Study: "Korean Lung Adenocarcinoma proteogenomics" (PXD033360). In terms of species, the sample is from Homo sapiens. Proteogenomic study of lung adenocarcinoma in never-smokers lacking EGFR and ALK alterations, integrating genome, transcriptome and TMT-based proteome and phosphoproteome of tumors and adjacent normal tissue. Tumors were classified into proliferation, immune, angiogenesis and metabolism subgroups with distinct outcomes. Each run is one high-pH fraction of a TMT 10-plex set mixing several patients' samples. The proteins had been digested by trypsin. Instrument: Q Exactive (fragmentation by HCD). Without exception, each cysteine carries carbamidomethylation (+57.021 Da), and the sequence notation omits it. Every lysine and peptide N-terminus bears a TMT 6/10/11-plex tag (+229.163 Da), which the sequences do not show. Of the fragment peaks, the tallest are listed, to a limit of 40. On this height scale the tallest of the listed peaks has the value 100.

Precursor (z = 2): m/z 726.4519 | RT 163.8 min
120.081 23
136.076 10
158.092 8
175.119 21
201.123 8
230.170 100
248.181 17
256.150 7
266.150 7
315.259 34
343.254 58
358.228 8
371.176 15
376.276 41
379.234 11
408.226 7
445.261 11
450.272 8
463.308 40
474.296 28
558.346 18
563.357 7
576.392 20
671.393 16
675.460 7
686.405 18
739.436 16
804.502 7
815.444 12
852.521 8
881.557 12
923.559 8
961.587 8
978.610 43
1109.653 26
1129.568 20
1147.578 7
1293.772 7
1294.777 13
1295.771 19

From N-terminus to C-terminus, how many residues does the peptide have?
Number of residues: 11.

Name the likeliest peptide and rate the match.
IMPPALALQLR [almost certain, 99%]

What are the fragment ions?
* 158.092 = y_1-NH3
* 175.119 = y_1
* 230.170 = intact tag
* 266.150 = internal PPA
* 315.259 = a_1
* 343.254 = b_1
* 379.234 = internal PPAL
* 450.272 = internal PPALA
* 474.296 = b_2
* 563.357 = internal PPALAL
* 739.436 = b_5
* 852.521 = b_6
* 881.557 = y_8
* 923.559 = b_7
* 961.587 = y_9-NH3
* 978.610 = y_9
* 1109.653 = y_10